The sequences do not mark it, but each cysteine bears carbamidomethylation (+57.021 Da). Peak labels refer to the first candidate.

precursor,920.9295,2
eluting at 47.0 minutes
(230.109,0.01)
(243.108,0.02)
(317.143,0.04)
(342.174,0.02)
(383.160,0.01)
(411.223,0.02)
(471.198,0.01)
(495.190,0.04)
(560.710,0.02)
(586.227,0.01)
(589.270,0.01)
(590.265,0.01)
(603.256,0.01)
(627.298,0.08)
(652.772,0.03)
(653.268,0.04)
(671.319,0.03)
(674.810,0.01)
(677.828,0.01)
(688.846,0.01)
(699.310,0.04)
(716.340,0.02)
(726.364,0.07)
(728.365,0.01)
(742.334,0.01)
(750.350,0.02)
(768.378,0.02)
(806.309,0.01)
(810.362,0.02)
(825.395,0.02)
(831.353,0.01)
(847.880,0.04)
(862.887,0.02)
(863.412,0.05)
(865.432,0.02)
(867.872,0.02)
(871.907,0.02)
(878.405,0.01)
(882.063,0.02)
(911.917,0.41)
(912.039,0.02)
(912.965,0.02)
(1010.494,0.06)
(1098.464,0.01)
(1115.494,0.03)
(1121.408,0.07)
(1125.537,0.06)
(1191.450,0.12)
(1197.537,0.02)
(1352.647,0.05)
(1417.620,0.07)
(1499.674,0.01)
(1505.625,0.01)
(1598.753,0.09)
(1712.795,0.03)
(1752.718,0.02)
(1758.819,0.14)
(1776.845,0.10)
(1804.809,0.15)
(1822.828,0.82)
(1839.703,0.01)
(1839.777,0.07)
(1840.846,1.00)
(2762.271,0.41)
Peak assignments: y3 +TYK (411.223), y5 +SE (627.298), y6 +V (726.364), y8 +FH (1010.494), y11 +NLD (1352.647), y12 +M[+15.9949] (1499.674), y12(2+) (750.350), y13 +V (1598.753), y14 +N (1712.795), b2 +QN (243.108), b3 +V (342.174), b5 +M[+15.9949]N (603.256), b6 +L (716.340), b9 +DFH (1115.494), b14(2+) (847.880), b4-18 (471.198), b5-17 (586.227), b6-17 (699.310), b9-17 (1098.464), b10-17 (1197.537), prec-18(2+) (911.917), prec (1840.846)
Best candidate: QNVM[+15.9949]NLDFHVSETYK
Match probability: 99%
Modifications: oxidation on M4; Precursor mass error: -0.9 ppm; Backbone bonds with an ion: 11 of 14

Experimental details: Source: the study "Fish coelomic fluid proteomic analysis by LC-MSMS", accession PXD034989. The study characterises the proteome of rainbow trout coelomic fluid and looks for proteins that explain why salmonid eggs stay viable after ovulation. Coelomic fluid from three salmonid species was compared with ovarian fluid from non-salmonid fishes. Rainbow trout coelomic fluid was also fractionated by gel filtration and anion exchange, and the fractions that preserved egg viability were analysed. Enzyme: trypsin. Mass spectrometer: timsTOF Pro.